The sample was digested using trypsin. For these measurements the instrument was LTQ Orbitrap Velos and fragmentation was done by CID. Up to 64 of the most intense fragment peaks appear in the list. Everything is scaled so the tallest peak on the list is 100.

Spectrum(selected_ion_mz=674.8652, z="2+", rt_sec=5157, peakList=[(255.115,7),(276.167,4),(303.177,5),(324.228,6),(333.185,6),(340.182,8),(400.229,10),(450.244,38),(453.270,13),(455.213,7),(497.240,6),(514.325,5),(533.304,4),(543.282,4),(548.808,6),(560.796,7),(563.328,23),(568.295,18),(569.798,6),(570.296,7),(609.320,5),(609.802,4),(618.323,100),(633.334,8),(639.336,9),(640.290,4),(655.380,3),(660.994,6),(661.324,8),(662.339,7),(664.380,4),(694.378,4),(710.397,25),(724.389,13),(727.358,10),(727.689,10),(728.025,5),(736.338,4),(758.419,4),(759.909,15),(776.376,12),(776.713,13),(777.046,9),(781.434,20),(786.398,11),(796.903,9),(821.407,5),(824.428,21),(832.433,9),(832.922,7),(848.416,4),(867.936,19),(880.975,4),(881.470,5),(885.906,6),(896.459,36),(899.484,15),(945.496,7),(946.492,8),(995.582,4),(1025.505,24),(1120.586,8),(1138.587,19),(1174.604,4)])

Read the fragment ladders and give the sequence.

The 2+ precursor at m/z 674.8652 corresponds to a neutral mass of 1347.716 Da.

Starting from water plus a proton (19.018), the y series reads from the C-terminus:
y2 303.177: +284.159 = a mass that would fit Q + R
y3 450.244: +147.067 = F
y4 563.328: +113.084 = L/I
y5 710.397: +147.069 = F
y6 781.434: +71.037 = A
y7 896.459: +115.025 = D
y8 1025.505: +129.046 = E
y9 1138.587: +113.082 = L/I
Going from the last y ion to the whole peptide (MH+): 210.14 = a mass that would fit L/I + P

For the b series, read from the N-terminus and start from a proton (1.007):
b 324.228: +323.221 = residues not identified by this step
b 453.270: +129.042 = E
b 568.295: +115.025 = D
b 639.336: +71.041 = A
b 786.398: +147.062 = F
b 899.484: +113.086 = L/I
b 1174.604: +275.120 = a mass that would fit F + Q, or K + M(+15.99)
Delta (MH+ - H2O - last b): 156.11 = R

Across the two ladders, b 1174.604 to the complement of y 303.177: 128.05 = Q

What the steps support is <gap 210.14>LEDAFLFQR; they leave the rest open. L = Leu or Ile.

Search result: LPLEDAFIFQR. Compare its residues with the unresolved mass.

210.14 = LP (calculated 210.137)
Whole peptide: calculated 1347.719 Da, measured 1347.716.

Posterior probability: 0.99
Explained peaks: y2 (303.177); b3 (324.228); y3 (450.244); b4 (453.270); internal PLED (455.213); y9-18^2 (560.796); y4 (563.328); b5 (568.295); y9^2 (569.798); y9^2 13C (570.296); y10-18^2 (609.320); y10^2 (618.323); b6 (639.336); y5 (710.397); y6 (781.434); b7 (786.398); b8-18 (881.470); y7 (896.459); b8 (899.484); y8 (1025.505); y9-18 (1120.586); y9 (1138.587); b10 (1174.604)